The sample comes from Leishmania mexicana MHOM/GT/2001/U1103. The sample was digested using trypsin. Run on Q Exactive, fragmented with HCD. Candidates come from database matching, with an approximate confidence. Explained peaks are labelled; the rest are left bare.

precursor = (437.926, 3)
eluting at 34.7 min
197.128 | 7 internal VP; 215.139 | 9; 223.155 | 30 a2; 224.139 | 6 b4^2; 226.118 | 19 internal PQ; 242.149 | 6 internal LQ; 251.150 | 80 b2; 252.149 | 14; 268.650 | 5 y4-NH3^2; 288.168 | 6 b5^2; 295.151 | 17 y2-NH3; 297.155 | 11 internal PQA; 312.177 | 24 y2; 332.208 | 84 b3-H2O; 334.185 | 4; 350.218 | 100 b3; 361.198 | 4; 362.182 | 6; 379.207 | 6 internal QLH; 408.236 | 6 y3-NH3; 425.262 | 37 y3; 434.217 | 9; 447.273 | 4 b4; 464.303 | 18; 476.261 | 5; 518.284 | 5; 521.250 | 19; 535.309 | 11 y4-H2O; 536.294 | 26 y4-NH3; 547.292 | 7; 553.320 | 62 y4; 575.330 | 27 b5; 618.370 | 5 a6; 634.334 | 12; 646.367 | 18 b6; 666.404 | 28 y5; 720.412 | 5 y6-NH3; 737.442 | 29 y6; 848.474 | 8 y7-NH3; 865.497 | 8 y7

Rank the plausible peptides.
HLVPQALQLHR 0.99

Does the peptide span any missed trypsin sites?
No, none.